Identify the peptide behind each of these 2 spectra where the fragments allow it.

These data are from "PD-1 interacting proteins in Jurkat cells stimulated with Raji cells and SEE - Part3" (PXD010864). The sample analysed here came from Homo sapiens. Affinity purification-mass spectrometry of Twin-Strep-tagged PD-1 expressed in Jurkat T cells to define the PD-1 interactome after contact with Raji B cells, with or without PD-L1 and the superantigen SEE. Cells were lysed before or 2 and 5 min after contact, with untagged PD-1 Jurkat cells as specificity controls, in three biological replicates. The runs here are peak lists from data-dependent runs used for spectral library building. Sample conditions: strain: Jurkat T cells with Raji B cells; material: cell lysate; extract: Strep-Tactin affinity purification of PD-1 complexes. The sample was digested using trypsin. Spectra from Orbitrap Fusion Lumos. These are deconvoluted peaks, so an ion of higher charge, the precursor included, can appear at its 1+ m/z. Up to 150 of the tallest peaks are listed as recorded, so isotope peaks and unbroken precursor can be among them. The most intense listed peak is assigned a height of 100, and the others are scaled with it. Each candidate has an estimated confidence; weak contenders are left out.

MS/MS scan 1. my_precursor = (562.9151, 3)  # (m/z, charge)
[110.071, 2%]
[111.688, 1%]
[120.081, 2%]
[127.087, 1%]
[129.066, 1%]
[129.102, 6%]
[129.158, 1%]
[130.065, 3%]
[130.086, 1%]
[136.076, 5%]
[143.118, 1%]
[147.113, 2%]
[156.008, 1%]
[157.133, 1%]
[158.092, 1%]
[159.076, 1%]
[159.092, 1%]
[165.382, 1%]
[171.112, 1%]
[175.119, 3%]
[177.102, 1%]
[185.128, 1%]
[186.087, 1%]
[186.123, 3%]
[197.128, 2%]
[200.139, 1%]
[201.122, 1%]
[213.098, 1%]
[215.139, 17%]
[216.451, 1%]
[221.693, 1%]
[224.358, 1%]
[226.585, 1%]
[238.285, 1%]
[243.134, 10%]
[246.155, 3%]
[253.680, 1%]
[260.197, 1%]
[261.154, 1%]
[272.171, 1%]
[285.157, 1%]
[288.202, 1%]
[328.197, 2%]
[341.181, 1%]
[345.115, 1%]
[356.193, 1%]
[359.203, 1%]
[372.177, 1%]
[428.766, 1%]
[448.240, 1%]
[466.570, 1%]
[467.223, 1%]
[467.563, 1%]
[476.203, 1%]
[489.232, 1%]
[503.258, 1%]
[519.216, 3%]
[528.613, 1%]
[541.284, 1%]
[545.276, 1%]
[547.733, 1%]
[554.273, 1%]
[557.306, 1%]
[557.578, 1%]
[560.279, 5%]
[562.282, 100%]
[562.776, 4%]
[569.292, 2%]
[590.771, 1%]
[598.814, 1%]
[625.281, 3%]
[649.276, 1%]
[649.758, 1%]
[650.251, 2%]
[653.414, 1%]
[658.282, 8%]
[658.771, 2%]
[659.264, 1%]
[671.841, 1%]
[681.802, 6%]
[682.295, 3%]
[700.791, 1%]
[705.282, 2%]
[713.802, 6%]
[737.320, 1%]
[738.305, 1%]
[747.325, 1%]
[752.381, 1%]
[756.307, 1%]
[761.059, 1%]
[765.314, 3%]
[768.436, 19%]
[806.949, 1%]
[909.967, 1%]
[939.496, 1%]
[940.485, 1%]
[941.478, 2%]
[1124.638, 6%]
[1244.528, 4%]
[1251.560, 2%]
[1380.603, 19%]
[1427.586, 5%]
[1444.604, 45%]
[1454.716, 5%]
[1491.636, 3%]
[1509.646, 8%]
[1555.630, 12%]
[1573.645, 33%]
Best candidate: none found

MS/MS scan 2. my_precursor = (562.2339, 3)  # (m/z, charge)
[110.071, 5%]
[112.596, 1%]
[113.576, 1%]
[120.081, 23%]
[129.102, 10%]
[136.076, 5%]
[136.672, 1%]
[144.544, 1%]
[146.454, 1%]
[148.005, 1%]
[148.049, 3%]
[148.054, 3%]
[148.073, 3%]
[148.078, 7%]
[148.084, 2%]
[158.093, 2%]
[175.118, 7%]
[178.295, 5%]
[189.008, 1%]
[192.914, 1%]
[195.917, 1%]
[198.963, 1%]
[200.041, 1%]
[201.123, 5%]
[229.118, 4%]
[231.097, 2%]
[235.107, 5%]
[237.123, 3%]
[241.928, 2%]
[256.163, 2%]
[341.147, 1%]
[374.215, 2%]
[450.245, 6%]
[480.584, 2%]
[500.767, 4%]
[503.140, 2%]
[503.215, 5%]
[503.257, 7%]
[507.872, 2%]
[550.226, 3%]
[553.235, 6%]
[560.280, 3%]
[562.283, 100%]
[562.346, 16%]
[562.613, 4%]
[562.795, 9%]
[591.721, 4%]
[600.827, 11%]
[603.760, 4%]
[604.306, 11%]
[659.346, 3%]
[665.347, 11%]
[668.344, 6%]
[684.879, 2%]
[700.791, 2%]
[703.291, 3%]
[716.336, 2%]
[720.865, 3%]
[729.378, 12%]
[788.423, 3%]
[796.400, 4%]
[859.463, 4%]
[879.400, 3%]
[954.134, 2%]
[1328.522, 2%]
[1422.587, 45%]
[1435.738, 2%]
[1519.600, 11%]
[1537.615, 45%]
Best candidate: no peptide assigned